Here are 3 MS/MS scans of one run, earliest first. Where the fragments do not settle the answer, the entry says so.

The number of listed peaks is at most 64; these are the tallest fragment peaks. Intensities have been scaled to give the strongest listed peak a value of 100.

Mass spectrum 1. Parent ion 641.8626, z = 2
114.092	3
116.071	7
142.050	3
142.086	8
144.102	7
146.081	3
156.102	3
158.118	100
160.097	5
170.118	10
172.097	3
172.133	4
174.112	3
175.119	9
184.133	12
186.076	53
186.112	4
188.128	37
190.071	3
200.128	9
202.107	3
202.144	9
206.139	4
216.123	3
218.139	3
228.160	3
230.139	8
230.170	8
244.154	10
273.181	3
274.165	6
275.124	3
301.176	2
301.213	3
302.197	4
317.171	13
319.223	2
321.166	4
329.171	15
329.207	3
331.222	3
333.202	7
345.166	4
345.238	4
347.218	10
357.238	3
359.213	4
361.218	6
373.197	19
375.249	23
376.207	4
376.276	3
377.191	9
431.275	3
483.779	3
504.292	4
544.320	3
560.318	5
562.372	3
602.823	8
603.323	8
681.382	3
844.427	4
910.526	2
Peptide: unknown

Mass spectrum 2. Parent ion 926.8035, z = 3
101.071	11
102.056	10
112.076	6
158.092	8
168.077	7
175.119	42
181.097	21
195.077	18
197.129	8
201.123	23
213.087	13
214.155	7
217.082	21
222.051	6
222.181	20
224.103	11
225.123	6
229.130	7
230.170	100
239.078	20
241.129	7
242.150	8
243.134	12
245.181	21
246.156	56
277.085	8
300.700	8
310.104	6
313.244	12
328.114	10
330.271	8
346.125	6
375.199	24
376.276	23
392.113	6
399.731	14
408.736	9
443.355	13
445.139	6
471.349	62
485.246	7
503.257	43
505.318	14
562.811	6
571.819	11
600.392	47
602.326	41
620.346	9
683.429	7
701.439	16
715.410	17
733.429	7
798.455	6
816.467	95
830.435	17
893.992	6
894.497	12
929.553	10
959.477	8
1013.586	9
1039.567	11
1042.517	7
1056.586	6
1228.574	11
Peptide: no confident match

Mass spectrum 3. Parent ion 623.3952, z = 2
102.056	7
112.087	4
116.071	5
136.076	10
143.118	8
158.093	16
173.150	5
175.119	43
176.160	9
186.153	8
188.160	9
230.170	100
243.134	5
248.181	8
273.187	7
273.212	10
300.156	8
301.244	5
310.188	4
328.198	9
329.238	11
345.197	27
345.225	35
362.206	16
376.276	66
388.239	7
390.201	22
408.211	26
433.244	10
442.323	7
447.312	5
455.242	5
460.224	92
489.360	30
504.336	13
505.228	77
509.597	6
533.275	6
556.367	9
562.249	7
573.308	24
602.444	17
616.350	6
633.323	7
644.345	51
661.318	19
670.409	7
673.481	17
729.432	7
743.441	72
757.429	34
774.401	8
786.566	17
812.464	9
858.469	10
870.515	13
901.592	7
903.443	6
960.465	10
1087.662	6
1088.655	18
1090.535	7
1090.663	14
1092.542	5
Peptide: [+229.1629]-DDIALLK[+229.1629]
ID confidence: 65%
Runners-up: [+229.1629]-DDLALLK[+229.1629] 25%
Peaks accounted for, taking the likeliest candidate:
102.056	7	none
112.087	4	none
116.071	5	none
136.076	10	none
143.118	8	none
158.093	16	none
173.150	5	none
175.119	43	none
176.160	9	none
186.153	8	none
188.160	9	none
230.170	100	cleaved tag
243.134	5	none
248.181	8	none
273.187	7	none
273.212	10	none
300.156	8	internal DIA
301.244	5	none
310.188	4	none
328.198	9	none
329.238	11	none
345.197	27	b1
345.225	35	none
362.206	16	none
376.276	66	y1
388.239	7	none
390.201	22	none
408.211	26	none
433.244	10	none
442.323	7	none
447.312	5	none
455.242	5	none
460.224	92	b2
489.360	30	y2
504.336	13	none
505.228	77	none
509.597	6	none
533.275	6	none
556.367	9	none
562.249	7	none
573.308	24	b3
602.444	17	y3
616.350	6	a4
633.323	7	none
644.345	51	b4
661.318	19	none
670.409	7	none
673.481	17	y4
729.432	7	a5
743.441	72	none
757.429	34	b5
774.401	8	none
786.566	17	y5
812.464	9	none
858.469	10	none
870.515	13	b6
901.592	7	y6
903.443	6	none
960.465	10	none
1087.662	6	none
1088.655	18	none
1090.535	7	none
1090.663	14	none
1092.542	5	none

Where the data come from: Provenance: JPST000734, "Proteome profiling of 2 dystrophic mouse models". Biological source: Mus musculus. Sample conditions: strain: C57BL/6 background; material: tibialis anterior muscle; health: mixed: healthy and Duchenne muscular dystrophy models; time: 16 weeks of age; multiplexed genotypes: wild type, mdx, mdx52 (3 mice each); fraction: IEF fraction 21. The peptides result from digestion with trypsin. For these measurements the instrument was Q Exactive and fragmentation was done by HCD.